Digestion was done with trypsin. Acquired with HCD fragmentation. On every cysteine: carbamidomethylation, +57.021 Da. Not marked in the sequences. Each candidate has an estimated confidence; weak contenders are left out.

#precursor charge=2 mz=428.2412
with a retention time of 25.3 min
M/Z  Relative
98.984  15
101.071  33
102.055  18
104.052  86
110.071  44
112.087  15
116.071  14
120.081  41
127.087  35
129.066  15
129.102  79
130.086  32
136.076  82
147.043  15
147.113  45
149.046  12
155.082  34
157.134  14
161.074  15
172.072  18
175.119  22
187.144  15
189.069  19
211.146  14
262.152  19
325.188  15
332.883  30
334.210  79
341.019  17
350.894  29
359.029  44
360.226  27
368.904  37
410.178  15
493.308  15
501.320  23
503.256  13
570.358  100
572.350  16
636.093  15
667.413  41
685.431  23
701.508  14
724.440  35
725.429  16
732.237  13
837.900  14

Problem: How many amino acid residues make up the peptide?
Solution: 8 residues long.

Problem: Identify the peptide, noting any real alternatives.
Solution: MGPPINVK
Assignment confidence: near certain, 98%
Competing matches: n/a

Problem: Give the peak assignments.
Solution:
m/z 147.113: y1 +K
m/z 360.226: y3 +NV
m/z 570.358: y5 +PI
m/z 667.413: y6 +P
m/z 334.210: y6(2+)
m/z 724.440: y7 +G
m/z 189.069: b2 +MG
m/z 129.102: y1-18
m/z 130.086: y1-17
m/z 161.074: a2
m/z 325.188: internal PIN
m/z 104.052: M immonium

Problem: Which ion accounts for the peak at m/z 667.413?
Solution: The identity of the m/z 667.413 peak is y6: the last 6 residues (PPINVK), charge 1+.

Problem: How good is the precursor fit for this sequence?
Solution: The deviation from the calculated m/z of 428.2415 is -0.7 ppm.